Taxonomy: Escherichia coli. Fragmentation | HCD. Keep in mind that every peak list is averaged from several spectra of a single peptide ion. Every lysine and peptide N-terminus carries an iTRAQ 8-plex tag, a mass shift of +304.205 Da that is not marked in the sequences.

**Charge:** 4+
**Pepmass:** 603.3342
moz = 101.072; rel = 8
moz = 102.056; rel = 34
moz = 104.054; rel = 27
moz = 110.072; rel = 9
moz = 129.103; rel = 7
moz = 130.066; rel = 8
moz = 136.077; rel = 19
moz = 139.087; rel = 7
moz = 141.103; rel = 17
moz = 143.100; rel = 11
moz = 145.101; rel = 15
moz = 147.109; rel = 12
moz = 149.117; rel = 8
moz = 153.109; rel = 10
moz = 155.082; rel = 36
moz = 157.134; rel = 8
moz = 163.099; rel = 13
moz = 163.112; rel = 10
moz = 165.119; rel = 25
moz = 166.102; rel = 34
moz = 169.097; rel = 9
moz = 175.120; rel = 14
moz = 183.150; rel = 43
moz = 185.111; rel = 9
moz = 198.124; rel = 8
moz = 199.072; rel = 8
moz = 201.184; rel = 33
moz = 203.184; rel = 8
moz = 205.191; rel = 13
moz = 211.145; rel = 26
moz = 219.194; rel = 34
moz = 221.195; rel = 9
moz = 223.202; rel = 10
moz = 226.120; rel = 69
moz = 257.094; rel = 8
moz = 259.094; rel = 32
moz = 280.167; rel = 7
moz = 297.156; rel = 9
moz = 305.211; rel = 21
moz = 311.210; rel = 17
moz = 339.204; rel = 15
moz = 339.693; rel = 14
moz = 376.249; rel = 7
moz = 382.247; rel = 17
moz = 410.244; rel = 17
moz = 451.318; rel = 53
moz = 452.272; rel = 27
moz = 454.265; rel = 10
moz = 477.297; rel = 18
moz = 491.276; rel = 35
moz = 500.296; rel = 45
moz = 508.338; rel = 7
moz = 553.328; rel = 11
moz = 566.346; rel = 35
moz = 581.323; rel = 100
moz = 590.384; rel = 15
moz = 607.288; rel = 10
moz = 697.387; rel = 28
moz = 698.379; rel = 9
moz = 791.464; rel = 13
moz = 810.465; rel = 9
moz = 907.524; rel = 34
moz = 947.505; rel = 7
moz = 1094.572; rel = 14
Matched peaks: 102.06 imm E, 104.05 imm M, 226.12 internal PGA, 305.21 tag ion, 339.20 internal PGAL, 410.24 internal PGALA, 451.32 y_1, 454.27 y_5²⁺, 553.33 a_2, 566.35 y_2, 581.32 b_2, 697.39 y_3, 698.38 y_3+i, 791.46 b_4, 810.47 y_4, 907.52 y_5, 1094.57 b_7
Leading candidate: FEPLSSEPGALAPLMDK (0.99)
Elemental formula: C95[13C]14H176N24[15N]2O32S
Theoretical neutral mass: 2409.3075 Da
Intensity explained: 40%
Bond coverage: 8 of 16
Protein: Endonuclease V (nfi, P68739)
Protein positions: 139-155